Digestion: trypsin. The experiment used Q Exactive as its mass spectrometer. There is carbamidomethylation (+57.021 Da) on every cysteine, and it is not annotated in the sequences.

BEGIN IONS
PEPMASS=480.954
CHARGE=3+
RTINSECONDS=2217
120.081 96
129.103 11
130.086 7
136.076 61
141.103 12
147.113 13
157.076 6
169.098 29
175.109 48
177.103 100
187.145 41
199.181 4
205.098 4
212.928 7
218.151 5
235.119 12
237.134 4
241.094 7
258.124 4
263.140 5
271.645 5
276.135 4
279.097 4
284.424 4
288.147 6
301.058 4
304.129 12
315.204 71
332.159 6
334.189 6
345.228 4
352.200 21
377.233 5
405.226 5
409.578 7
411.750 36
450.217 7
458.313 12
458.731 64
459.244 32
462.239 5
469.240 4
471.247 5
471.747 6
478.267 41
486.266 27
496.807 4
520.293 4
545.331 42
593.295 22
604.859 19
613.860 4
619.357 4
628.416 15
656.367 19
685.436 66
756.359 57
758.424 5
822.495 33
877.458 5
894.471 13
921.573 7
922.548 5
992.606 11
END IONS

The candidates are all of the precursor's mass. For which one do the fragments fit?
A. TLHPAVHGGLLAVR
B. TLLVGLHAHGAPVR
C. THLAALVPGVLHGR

A, i.e. TLHPAVHGGLLAVR. Matches (b and y ions) = 14 for A, 1 for B and 2 for C.

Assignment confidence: 0.99
Fragment ions: 685.436: y7, 545.331: y11++, 187.145: a2, 411.750: y8++, 822.495: y8, 352.200: b3, 628.416: y6, 458.313: y4, 992.606: y10, 409.578: y12+++, 921.573: y9, 334.189: b3-H2O, 405.226: internal-HPAV, 496.807: y10++, 613.860: y12++, 345.228: y3, 520.293: b5, 619.357: b6